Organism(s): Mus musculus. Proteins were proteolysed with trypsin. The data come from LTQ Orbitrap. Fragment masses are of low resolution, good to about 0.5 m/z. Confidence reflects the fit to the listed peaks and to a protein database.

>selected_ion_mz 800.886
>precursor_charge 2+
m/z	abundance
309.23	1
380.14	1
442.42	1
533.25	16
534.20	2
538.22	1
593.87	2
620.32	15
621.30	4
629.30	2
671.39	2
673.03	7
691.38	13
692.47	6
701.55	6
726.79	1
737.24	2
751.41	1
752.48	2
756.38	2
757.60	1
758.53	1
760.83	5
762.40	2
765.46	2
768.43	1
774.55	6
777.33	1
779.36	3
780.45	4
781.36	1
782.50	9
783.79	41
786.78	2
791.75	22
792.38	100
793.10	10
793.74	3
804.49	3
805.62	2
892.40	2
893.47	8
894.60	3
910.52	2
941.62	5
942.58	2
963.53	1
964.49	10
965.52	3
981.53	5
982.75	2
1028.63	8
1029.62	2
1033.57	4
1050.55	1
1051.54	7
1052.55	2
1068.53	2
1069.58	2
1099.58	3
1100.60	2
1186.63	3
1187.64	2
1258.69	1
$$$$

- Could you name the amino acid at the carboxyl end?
  Arginine, R.

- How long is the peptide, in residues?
  17 residues long.

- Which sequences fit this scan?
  {"QAGSASASHLASPSSSR": 0.99}

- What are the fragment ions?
  533.25 is y5; 620.32 is y6; 691.38 is y7; 804.49 is y8; 941.62 is y9; 1028.63 is y10; 1099.58 is y11; 1186.63 is y12; 673.03 is y14^2; 701.55 is y15^2; 910.52 is b10; 981.53 is b11; 1068.53 is b12; 779.36 is b9-H2O; 780.45 is b9-NH3; 893.47 is b10-NH3; 964.49 is b11-NH3; 1051.54 is b12-NH3; 792.38 is precursor-H2O^2; 534.20 is y5+i; 621.30 is y6+i; 692.47 is y7+i; 781.36 is b9-NH3+i; 805.62 is y8+i; 894.60 is b10-NH3+i; 942.58 is y9+i; 965.52 is b11-NH3+i; 1029.62 is y10+i; 1052.55 is b12-NH3+i; 1069.58 is b12+i; 1100.60 is y11+i; 1187.64 is y12+i